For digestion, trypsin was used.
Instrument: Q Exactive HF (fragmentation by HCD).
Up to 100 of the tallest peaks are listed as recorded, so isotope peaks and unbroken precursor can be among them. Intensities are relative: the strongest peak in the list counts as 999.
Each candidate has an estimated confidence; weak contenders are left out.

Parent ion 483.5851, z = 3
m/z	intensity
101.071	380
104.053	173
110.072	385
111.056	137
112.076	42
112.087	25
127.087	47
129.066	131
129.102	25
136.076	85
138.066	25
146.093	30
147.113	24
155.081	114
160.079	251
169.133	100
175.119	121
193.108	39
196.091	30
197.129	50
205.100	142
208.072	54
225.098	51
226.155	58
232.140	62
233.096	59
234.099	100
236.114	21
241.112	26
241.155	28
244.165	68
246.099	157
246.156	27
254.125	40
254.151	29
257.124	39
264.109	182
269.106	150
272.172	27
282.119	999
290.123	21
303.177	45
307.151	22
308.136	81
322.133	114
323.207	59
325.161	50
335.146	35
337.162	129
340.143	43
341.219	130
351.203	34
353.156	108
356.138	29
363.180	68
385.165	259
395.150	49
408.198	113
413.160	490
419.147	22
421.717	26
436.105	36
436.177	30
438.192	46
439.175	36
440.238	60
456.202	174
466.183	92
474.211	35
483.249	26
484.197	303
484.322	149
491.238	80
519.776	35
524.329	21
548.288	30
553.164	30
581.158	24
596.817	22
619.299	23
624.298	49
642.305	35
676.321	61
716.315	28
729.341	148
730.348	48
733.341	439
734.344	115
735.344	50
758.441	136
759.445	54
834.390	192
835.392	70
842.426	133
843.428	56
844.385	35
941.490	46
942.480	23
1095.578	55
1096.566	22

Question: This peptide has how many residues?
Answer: 13 residues.

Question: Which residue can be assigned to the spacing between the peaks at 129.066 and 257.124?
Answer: Gap 128.058: glutamine (Q), residue mass 128.059.

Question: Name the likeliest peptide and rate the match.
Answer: GAQPGPVLSW(+15.99)HQR (fairly high, 90%)

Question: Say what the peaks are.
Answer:
- 110.072: imm H
- 101.071: a2
- 729.341: y5
- 111.056: b2-18
- 842.426: y6
- 129.066: b2
- 175.119: y1
- 440.238: y3
- 843.428: y6 M+1
- 1095.578: y9
- 624.298: y4-18
- 730.348: y5 M+1
- 941.490: y7
- 303.177: y2
- 257.124: b3
- 642.305: y4
- 519.776: y8^2+
- 351.203: int. PGPV
- 548.288: y9^2+
- 254.151: int. GPV
- 421.717: y6^2+
- 112.087: imm R-17
- 596.817: y10^2+